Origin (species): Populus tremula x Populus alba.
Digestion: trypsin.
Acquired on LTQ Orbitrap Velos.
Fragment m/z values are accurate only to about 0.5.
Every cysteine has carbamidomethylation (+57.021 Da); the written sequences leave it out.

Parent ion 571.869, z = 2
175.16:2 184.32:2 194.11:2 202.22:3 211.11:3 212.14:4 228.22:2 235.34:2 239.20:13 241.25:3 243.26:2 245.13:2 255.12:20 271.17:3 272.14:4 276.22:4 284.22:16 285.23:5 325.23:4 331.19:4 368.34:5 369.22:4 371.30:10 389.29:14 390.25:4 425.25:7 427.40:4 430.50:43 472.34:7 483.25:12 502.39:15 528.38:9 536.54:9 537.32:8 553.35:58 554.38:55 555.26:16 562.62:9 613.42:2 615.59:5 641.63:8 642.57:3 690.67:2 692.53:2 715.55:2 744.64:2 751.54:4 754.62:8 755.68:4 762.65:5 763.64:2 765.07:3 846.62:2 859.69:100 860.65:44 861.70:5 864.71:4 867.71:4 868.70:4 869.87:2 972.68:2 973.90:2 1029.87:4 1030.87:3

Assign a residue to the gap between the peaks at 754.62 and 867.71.
The interval measures 113.09 and matches leucine or isoleucine (L/I), residue mass 113.08.

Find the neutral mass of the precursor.
1141.723 Da = 2 × (m/z − 1.00728).

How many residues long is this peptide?
Peptide length = 10 residues.

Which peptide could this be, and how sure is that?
{"IGLPFLLITR": "99%"}

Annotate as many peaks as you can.
175.16	y1
276.22	y2
284.22	b3
371.30	y3-18
389.29	y3
390.25	y3 13C
430.50	y7^2
502.39	y4
528.38	b5
615.59	y5
641.63	b6
642.57	b6 13C
744.64	y6-18
754.62	b7
755.68	b7 13C
762.65	y6
763.64	y6 13C
859.69	y7
860.65	y7 13C
867.71	b8
972.68	y8
1029.87	y9

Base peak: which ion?
Peak at m/z 859.69, assigned y7: the last 7 residues (PFLLITR), charge 1+.